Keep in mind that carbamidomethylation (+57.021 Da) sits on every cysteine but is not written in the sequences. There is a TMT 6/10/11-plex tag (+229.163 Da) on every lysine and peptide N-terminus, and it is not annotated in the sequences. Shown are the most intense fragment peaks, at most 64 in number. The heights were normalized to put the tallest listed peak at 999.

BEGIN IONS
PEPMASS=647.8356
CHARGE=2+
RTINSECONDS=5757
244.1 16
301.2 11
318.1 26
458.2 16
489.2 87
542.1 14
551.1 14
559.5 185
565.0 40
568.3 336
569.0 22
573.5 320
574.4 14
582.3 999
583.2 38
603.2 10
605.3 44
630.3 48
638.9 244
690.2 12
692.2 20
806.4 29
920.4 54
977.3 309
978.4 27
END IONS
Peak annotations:
* 318.1 = y(2)
* 489.2 = y(4)
* 458.2 = b(2)
* 605.3 = b(3)
* 806.4 = b(5)
* 920.4 = b(6)
* 977.3 = b(7)
* 638.9 = parent-H2O²⁺
* 978.4 = b(7) isotope
Best match: LDFSNNGWL - 0.99
Modifications: only the fixed ones | Elemental formula: C57[13C]4H88N13[15N]O17 | Theoretical neutral mass: 1293.6556 Da | Share of listed intensity explained: 28% | Bond coverage: 5 of 8 | Protein match: 4-hydroxy-2-oxoglutarate aldolase, mitochondrial (Hoga1, Q9DCU9) | Location: 313-321 | Protein's organism: Mus musculus | Neutral mass: 1293.657 Da

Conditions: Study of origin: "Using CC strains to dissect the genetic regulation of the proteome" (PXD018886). Origin (species): Mus musculus. Liver proteomes from male and female mice of 58 Collaborative Cross inbred strains were profiled to study genetic and sex regulation of protein abundance and map protein QTLs. Samples were multiplexed in twelve TMT11plex sets with a pooled reference channel, each fractionated before LC-MS/MS. The sample: material: liver; strain: Collaborative Cross inbred strains (mixed); mixed: 10 Collaborative Cross mice of both sexes plus pooled reference channel. Proteins were proteolysed with trypsin. Instrument: Orbitrap Fusion Lumos (fragmentation by CID). Low-resolution MS/MS; allow 0.5 m/z on fragment masses.